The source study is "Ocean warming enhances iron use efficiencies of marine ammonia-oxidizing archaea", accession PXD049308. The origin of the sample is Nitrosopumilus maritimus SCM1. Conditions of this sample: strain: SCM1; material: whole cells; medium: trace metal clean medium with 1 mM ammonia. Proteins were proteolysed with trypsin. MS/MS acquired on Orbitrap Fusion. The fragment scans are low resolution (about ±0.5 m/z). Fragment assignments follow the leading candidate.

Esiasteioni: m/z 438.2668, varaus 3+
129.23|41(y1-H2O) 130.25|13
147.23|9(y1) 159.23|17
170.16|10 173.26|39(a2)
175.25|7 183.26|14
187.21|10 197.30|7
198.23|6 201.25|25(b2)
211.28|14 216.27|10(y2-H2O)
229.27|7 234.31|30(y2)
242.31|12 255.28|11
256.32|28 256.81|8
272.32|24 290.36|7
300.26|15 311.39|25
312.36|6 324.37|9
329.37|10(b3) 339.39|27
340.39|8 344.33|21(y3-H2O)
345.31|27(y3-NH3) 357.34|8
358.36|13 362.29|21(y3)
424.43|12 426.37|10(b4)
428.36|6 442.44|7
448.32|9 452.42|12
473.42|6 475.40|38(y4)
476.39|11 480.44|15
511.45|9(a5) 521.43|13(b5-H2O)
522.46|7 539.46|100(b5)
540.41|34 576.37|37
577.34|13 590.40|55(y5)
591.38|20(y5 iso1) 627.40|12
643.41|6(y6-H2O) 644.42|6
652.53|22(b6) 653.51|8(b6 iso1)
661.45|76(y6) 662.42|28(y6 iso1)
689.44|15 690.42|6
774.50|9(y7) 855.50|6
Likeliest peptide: SLKPIIADIQSK, 0.99
Modified residues: none
Elemental formula: C59H105N15O18
Theoretical neutral mass: 1311.7762 Da
Precursor error: +1.8 ppm
Cleavages seen: 10 of 11
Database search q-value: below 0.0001
Protein: Translation initiation factor 2 subunit alpha (Nmar_0077, A9A116)
Location: 233-244
Taxon: Nitrosopumilus maritimus